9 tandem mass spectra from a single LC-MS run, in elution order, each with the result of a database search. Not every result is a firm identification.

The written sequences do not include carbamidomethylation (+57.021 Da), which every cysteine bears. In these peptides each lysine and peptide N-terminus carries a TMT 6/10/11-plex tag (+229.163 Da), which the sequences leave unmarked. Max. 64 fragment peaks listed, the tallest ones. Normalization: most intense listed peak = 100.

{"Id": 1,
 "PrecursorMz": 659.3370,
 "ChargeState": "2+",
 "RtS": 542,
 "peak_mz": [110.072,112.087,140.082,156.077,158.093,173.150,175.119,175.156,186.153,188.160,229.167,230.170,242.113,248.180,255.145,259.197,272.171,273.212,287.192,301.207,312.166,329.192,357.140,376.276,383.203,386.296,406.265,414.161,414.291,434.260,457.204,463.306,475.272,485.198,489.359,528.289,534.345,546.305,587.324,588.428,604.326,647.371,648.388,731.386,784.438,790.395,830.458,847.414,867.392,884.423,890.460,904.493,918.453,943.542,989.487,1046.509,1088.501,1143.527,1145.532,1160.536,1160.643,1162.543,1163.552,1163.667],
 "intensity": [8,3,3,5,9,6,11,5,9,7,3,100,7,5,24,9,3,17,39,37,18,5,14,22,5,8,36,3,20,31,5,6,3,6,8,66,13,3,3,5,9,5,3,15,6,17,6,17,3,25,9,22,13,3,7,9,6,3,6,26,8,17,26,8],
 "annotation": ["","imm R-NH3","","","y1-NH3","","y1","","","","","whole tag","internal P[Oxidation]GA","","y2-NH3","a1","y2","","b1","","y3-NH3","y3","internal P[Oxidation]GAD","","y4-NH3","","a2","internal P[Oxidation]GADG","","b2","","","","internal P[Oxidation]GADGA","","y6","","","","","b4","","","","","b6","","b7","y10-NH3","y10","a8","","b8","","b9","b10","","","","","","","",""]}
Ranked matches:
#1 GFP[Oxidation]GADGAAGPR, 75%

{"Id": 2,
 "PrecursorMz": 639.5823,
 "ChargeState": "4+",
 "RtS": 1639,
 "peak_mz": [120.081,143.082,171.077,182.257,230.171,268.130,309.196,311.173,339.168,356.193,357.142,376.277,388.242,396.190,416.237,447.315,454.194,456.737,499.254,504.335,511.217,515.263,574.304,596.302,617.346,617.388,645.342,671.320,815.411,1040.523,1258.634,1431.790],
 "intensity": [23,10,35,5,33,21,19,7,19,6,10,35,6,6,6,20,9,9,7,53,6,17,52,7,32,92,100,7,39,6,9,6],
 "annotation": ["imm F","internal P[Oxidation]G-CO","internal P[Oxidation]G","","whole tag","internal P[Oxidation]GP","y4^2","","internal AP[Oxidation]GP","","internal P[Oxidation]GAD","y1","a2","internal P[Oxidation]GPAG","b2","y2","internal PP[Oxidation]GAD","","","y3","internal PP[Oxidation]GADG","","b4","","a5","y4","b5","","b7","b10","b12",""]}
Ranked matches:
#1 GETGAP[Oxidation]GPAGFAGPP[Oxidation]GADGLP[Oxidation]GAK, 35%

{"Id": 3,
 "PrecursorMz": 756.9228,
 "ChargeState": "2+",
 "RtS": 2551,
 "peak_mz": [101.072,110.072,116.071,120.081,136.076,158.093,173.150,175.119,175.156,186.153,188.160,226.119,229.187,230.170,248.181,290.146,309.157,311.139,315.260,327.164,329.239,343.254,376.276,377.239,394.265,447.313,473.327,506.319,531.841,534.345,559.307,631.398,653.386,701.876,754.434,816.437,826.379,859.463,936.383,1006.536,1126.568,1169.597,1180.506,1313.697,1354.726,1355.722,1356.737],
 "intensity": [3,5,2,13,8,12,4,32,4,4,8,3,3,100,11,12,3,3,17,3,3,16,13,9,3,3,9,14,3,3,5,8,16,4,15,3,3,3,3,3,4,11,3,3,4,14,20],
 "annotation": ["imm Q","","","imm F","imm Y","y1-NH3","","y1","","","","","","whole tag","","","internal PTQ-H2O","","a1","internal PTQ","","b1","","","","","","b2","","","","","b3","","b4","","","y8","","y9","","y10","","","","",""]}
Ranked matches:
#1 IYFTPTQSGLR with an M+1 precursor, 99%

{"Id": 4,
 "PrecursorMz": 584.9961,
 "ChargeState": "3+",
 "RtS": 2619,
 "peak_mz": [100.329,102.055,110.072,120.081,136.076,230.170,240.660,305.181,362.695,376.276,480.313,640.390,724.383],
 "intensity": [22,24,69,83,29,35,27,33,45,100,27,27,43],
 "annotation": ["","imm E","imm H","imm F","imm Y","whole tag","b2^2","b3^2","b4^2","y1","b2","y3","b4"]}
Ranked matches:
#1 LHEDFLQTYK with an M+1 precursor, 98%

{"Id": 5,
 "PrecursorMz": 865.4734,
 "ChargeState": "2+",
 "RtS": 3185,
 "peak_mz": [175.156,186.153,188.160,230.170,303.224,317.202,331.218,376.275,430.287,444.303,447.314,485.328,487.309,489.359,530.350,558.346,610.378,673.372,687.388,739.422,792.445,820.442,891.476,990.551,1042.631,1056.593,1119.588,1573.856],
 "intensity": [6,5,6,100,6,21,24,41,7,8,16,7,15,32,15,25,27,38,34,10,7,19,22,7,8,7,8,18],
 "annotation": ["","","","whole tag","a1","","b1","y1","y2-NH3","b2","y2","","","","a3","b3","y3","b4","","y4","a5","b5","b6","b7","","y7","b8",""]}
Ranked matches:
#1 TLNDFAVEYAK with an M+1 precursor, 90%

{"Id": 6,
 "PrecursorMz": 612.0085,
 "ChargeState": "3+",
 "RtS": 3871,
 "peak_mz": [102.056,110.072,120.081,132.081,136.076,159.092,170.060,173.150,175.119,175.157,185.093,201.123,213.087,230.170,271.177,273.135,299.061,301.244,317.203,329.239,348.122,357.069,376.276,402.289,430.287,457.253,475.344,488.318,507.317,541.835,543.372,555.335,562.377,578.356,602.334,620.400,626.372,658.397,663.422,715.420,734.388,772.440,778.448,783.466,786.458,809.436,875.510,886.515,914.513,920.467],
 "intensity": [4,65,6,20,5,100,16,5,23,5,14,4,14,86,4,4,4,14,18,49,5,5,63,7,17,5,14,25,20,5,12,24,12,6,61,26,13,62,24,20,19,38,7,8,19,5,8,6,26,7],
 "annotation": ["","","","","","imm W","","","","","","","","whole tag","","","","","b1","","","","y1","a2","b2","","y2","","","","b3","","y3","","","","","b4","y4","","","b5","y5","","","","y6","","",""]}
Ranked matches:
#1 SILDNWPDTSVK with an M+1 precursor, 99%

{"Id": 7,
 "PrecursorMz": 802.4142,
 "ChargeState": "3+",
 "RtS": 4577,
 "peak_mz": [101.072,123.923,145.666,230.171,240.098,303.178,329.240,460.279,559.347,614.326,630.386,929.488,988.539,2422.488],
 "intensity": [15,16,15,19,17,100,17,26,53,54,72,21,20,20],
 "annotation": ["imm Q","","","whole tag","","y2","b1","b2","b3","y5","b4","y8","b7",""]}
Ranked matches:
#1 VMVATQEQMNLAMLPVDQR with an M+2 precursor, 85%
#2 VMVATQEQMN[Deamidated]LAMLPVDQR with an M+1 precursor, 5%
Deamidation and a 13C precursor both add about 1 Da.

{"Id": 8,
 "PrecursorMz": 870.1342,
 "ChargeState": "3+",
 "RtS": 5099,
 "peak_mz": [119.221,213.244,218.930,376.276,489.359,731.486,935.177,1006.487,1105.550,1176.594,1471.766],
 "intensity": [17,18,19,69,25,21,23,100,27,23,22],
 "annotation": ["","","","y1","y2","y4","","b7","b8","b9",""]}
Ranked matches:
#1 TTTQTEDVAITEEDLELIK with an M+1 precursor, 90%

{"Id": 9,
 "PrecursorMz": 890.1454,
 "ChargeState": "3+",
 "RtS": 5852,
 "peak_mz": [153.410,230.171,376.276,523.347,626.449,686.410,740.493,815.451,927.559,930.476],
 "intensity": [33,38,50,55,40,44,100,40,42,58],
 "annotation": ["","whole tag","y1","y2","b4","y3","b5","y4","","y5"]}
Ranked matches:
#1 LGLLNADGASGAN[Deamidated]GIIADEYFK, 50%
#2 LGLLNADGASGANGIIADEYFK with an M+1 precursor, 35%
Deamidation and a 13C precursor both add about 1 Da.

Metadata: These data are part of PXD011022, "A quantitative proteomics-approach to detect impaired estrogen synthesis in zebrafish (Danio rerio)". Sample source (organism): Danio rerio. Sample conditions: material: testis; time: 21 days exposure. The proteins were cleaved with trypsin. Acquisition was done on Q Exactive.